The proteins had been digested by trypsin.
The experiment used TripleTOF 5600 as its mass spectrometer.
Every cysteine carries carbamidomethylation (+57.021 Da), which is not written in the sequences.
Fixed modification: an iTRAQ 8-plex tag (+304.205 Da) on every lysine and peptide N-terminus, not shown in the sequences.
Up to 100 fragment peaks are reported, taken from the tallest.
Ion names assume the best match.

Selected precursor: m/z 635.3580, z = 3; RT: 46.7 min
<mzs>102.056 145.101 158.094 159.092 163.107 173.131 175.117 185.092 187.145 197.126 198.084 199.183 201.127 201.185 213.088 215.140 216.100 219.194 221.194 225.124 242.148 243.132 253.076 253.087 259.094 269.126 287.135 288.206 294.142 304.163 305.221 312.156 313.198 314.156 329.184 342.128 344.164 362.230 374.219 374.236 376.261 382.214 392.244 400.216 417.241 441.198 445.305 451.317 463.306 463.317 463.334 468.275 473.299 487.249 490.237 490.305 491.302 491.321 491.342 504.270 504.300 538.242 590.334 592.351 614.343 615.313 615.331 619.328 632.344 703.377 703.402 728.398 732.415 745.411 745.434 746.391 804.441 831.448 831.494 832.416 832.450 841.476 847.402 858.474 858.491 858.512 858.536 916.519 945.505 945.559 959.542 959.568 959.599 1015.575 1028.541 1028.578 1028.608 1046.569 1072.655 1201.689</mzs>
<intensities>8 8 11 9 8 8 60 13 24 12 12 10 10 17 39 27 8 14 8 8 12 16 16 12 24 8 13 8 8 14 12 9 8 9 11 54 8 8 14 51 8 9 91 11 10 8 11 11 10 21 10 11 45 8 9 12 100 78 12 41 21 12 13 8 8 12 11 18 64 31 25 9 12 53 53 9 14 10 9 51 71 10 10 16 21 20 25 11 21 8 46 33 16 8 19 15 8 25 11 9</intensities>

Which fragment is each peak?
y1 +R at 175.117; y2 +E at 304.163; y3 +L at 417.241; y4 +S at 504.270; y5 +Q at 632.344; y6 +L at 745.411; y7 +L at 858.512; y8 +T at 959.542; y9 +I at 1072.655; y10 +E at 1201.689; b1 +S at 392.244; b2 +V at 491.321; b4 +PD at 703.402; b5 +E at 832.450; b6 +I at 945.505; b7 +T at 1046.569; y1-NH3 at 158.094; y2-NH3 at 287.135; y3-NH3 at 400.216; y4-NH3 at 487.249; y5-NH3 at 615.313; y6-NH3 at 728.398; y7-NH3 at 841.476; b2-H2O at 473.299; b7-H2O at 1028.541; a2 at 463.317; a5 at 804.441; PD-CO internal at 185.092; IT-CO internal at 187.145; PD internal at 213.088; IT internal at 215.140; QS internal at 216.100; EI-H2O internal at 225.124; EI internal at 243.132; VPD internal at 312.156; LQS internal at 329.184; PDE internal at 342.128; VPDE internal at 441.198; Imm-E at 102.056

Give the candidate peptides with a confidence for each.
1. SVPDEITLLQSLER (confidence 0.99)

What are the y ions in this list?
y1, y2, y3, y4, y5, y6, y7, y8, y9 and y10.

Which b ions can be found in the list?
b1, b2, b4, b5, b6 and b7.

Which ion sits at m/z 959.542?
The peak at m/z 959.542 is assigned to y8, which represents the last 8 residues (TLLQSLER), charge 1+.

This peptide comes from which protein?
Leucine rich repeat containing 40 (LRRC40, A0ABI7ZHK5), residues 303 to 316.